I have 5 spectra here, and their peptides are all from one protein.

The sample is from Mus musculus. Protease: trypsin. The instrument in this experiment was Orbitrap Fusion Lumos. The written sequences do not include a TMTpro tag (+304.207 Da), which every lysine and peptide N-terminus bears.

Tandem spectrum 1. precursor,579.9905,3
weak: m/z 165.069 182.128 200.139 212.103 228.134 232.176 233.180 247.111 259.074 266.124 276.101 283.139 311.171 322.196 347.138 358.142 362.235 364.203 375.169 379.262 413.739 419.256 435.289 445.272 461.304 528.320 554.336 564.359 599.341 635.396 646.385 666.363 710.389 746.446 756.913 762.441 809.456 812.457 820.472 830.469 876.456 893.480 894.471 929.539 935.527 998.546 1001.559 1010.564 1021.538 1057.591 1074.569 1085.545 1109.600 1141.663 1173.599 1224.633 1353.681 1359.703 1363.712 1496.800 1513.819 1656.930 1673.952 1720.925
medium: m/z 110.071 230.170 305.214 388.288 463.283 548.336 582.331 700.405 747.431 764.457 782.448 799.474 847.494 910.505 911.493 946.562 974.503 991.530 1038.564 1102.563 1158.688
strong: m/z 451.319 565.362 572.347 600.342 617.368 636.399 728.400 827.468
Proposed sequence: GTHQVM[+15.9949]QANK (0.99)
What each peak is: H immonium at 110.07 | internal QV-CO at 200.14 | internal QV at 228.13 | internal VM[+15.9949] at 247.11 | internal HQ at 266.12 | internal M[+15.9949]Q at 276.10 | intact tag at 305.21 | internal M[+15.9949]QA at 347.14 | b1 at 362.24 | internal QVM[+15.9949] at 375.17 | a2 at 435.29 | b2-H2O at 445.27 | y1 at 451.32 | b2 at 463.28 | y2-NH3 at 548.34 | y2 at 565.36 | a3 at 572.35 | b3-H2O at 582.33 | b3 at 600.34 | y3 at 636.40 | a4 at 700.41 | b4-H2O at 710.39 | b4 at 728.40 | y4-H2O at 746.45 | y4-NH3 at 747.43 | y4 at 764.46 | a5 at 799.47 | b5-H2O at 809.46 | b5 at 827.47 | y5-CH4SO at 847.49 | y5-NH3 at 894.47 | b6-CH4SO at 910.51 | y5 at 911.49 | y6-CH4SO at 946.56 | b6 at 974.50 | y6 at 1010.56 | b7-CH4SO at 1038.56 | a7 at 1074.57 | b7-NH3 at 1085.55 | b7 at 1102.56 | b8-CH4SO at 1109.60 | b8 at 1173.60 | y9-NH3 at 1359.70

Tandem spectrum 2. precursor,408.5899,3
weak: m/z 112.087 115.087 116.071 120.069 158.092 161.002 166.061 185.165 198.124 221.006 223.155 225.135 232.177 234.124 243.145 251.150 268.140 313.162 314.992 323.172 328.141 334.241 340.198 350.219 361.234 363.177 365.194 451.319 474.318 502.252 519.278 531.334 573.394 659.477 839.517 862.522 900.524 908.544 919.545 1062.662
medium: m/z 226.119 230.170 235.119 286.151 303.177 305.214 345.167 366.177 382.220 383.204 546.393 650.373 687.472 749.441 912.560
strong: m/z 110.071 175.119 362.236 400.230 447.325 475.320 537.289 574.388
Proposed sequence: GIVLHPQR (0.99)
What each peak is: H immonium at 110.07 | R-NH3 immonium at 112.09 | y1-NH3 at 158.09 | y1 at 175.12 | internal PQ-CO at 198.12 | internal LH-CO at 223.16 | internal PQ at 226.12 | internal HP at 235.12 | internal LH at 251.15 | y2-NH3 at 286.15 | y2 at 303.18 | intact tag at 305.21 | a1 at 334.24 | internal VLH at 350.22 | b1 at 362.24 | internal HPQ at 363.18 | y3-H2O at 382.22 | y3-NH3 at 383.20 | y3 at 400.23 | a2 at 447.33 | b2 at 475.32 | y4-H2O at 519.28 | y4 at 537.29 | a3 at 546.39 | b3 at 574.39 | y5 at 650.37 | a4 at 659.48 | b4 at 687.47 | y6 at 749.44 | y7 at 862.52

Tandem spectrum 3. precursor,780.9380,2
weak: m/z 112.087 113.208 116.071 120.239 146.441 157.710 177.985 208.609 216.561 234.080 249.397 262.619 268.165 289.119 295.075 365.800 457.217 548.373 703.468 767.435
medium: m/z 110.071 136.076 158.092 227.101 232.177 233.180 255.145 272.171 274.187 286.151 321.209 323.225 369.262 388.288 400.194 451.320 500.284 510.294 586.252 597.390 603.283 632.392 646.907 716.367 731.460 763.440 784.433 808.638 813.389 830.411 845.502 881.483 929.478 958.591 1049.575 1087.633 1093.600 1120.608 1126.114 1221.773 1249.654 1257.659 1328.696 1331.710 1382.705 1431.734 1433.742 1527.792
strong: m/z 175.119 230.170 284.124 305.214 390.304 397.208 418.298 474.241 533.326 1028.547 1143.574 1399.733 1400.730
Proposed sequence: IDVVNLEGNQR (0.99)
What each peak is: R-NH3 immonium at 112.09 | y1-NH3 at 158.09 | y1 at 175.12 | y2-NH3 at 286.15 | intact tag at 305.21 | a1 at 390.30 | y3-NH3 at 400.19 | b1 at 418.30 | y4-NH3 at 457.22 | y4 at 474.24 | b2 at 533.33 | y5-NH3 at 586.25 | y5 at 603.28 | b3 at 632.39 | a4 at 703.47 | y6 at 716.37 | b4 at 731.46 | y7-NH3 at 813.39 | y7 at 830.41 | b5 at 845.50 | y8 at 929.48 | b6 at 958.59 | y9 at 1028.55 | b7 at 1087.63 | y10 at 1143.57

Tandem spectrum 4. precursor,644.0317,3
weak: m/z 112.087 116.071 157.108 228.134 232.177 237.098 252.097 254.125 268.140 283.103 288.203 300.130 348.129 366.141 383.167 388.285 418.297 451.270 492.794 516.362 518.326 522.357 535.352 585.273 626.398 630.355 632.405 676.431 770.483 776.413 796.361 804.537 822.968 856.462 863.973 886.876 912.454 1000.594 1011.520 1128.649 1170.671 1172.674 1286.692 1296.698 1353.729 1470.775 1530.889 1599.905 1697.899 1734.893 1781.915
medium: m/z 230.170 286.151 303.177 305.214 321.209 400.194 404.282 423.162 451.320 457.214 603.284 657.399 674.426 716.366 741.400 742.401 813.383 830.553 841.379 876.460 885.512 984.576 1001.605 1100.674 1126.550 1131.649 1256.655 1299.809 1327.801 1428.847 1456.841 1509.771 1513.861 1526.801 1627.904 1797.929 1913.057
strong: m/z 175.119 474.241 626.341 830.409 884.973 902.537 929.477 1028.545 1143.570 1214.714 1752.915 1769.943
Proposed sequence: VNRIDVVNLEGNQR (0.99)
What each peak is: R-NH3 immonium at 112.09 | y1-H2O at 157.11 | y1 at 175.12 | internal NL at 228.13 | y2-NH3 at 286.15 | internal GNQ at 300.13 | y2 at 303.18 | intact tag at 305.21 | y3-NH3 at 400.19 | b1 at 404.28 | y4-NH3 at 457.21 | y4 at 474.24 | b6-NH3++ at 492.79 | b2 at 518.33 | y5-H2O at 585.27 | y5 at 603.28 | b3-NH3 at 657.40 | b3 at 674.43 | y6 at 716.37 | b4-NH3 at 770.48 | y7-NH3 at 813.38 | y7 at 830.41 | b5-NH3 at 885.51 | b5 at 902.54 | y8-NH3 at 912.45 | y8 at 929.48 | b6-NH3 at 984.58 | b6 at 1001.61 | y9-NH3 at 1011.52 | y9 at 1028.55 | b7 at 1100.67 | y10-NH3 at 1126.55 | y10 at 1143.57 | b8 at 1214.71 | y11 at 1256.66 | a9 at 1299.81 | b9 at 1327.80 | a10 at 1428.85 | b10 at 1456.84 | y13-NH3 at 1509.77 | b11 at 1513.86 | y13 at 1526.80 | a12 at 1599.91 | b12 at 1627.90

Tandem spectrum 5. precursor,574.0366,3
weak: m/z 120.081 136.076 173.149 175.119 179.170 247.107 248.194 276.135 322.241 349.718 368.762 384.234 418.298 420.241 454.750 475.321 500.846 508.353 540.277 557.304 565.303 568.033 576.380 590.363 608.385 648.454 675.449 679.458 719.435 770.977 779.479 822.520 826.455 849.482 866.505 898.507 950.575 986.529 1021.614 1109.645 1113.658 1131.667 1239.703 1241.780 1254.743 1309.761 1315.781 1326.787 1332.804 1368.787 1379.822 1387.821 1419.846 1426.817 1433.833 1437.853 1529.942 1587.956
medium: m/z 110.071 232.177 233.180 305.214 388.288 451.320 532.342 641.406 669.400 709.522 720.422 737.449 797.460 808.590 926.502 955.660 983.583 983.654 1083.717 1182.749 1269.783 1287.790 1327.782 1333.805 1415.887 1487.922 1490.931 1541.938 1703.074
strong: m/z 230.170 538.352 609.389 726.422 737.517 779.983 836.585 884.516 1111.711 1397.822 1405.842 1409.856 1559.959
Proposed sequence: KVFQASK (0.99)
What each peak is: F immonium at 120.08 | intact tag at 305.21 | y1 at 451.32 | y2 at 538.35 | precursor-H2O+++ at 568.03 | y3 at 609.39 | a1 at 709.52 | y4-H2O at 719.44 | y4-NH3 at 720.42 | y4 at 737.45 | b1 at 737.52 | a2 at 808.59 | b2 at 836.59 | y5-H2O at 866.51 | y5 at 884.52 | a3 at 955.66 | y6 at 983.58 | b3 at 983.65 | a4 at 1083.72 | b4 at 1111.71 | b5 at 1182.75 | a6 at 1241.78 | b6 at 1269.78

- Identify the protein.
  Low-density lipoprotein receptor-related protein 2 (Lrp2, A2ARV4).